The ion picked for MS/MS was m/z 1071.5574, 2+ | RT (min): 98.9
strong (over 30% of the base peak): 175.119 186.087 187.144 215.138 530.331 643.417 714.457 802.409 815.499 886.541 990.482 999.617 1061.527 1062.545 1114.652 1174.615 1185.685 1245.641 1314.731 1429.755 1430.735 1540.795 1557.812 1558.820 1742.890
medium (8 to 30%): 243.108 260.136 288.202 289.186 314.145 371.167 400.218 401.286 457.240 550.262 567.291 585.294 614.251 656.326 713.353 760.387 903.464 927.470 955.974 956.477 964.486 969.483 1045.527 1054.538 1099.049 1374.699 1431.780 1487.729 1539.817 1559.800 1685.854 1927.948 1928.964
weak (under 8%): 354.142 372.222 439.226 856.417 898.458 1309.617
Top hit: TIGQGQQDEADLATALEILR
P(correct): 99%
Alternative assignments: n/a
Modifications: none; Formula: C90H152N26O34; Precursor mass error: +1.8 ppm; Intensity explained: 75%; Backbone bonds with an ion: 17 of 19; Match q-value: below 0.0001; Protein match: Octaprenyl diphosphate synthase (Pden_2031, A1B3M9); Location: 267-286; Species: Paracoccus denitrificans; Order taken from the database: T1-I2, G3-Q4
Labelled peaks:
175.119  y_1+
288.202  y_2+
401.286  y_3+
530.331  y_4+
643.417  y_5+
714.457  y_6+
815.499  y_7+
886.541  y_8+
999.617  y_9+
1114.652  y_10+
1185.685  y_11+
1314.731  y_12+
1429.755  y_13+
1557.812  y_14+
1685.854  y_15+
1742.890  y_16+
1927.948  y_18+
964.486  y_18++
215.138  b_2+
400.218  b_4+
457.240  b_5+
585.294  b_6+
713.353  b_7+
1539.817  y_14-H2O+
1540.795  y_14-NH3+
927.470  y_17-NH3++
955.974  y_18-NH3++
439.226  b_5-H2O+
567.291  b_6-H2O+
1309.617  b_13-H2O+
187.144  a_2+
372.222  a_4+
1062.545  p-H2O++
186.087  GQ internal
243.108  GQG internal
314.145  QGQ internal
371.167  GQGQ internal
956.477  y_18-NH3++ 13C
1558.820  y_14+ 13C
1928.964  y_18+ 13C

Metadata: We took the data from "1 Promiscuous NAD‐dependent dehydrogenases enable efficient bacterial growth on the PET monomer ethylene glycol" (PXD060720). The sample material stems from Paracoccus denitrificans SD1. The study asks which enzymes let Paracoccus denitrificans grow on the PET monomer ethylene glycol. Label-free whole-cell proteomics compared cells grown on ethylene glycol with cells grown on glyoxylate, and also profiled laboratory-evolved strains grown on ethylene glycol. Conditions of this sample: material: cells. For digestion, trypsin was used. Precursors were fragmented using HCD; instrument: Orbitrap Exploris 480.